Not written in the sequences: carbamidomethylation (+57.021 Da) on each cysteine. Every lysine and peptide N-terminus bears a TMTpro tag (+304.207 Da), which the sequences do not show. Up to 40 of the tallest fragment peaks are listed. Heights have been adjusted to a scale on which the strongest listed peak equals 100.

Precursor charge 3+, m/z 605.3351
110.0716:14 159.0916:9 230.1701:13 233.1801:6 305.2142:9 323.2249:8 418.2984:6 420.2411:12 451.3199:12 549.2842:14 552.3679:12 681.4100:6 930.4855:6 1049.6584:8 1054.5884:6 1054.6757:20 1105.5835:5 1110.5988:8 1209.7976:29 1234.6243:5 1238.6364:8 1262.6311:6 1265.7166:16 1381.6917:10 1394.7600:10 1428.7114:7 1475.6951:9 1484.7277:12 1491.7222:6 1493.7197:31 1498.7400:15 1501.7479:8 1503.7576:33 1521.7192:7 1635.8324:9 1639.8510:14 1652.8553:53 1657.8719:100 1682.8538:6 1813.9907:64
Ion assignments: 451.3199 y1 | 552.3679 y2 | 681.4100 y3 | 1265.7166 y7 | 1394.7600 y8 | 420.2411 b1 | 549.2842 b2 | 1262.6311 b7 | 930.4855 b5-NH3 | 1813.9907 prec | 159.0916 immonium W | 305.2142 cleaved tag
Peptide call: DEIREWETK (99%)
Molecular formula: C68[13C]14H130N16[15N]4O25
Calculated mass: 1812.9867 Da
Share of listed intensity explained: 28%
Protein's organism: Python bivittatus

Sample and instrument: Sample species: Python bivittatus. Experimental condition: material: heart ventricle tissue; mixed: pooled feeding timepoints (TMT multiplex). The protease used was trypsin. Spectra from Q Exactive HF-X. Charge deconvolution was applied to those fragments whose charge was readable.